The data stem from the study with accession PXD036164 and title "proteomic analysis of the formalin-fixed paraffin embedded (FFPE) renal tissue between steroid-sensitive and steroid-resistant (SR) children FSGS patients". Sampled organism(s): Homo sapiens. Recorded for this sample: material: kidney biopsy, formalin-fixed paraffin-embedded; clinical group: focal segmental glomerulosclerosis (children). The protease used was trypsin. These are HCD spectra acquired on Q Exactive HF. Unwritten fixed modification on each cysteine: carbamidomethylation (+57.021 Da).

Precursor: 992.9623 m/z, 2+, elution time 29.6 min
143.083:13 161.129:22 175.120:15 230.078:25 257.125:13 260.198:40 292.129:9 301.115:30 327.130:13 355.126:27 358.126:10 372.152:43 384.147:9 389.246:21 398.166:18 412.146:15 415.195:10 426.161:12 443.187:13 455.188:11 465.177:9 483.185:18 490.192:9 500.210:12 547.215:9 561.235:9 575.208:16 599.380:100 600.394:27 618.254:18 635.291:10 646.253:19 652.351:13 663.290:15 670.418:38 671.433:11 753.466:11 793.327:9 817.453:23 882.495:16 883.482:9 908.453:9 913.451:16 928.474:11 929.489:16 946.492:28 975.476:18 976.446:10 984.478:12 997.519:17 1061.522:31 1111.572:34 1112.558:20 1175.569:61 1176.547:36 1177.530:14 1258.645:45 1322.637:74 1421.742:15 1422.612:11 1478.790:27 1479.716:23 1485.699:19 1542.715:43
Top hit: unidentified
Observed mass: 1983.910 Da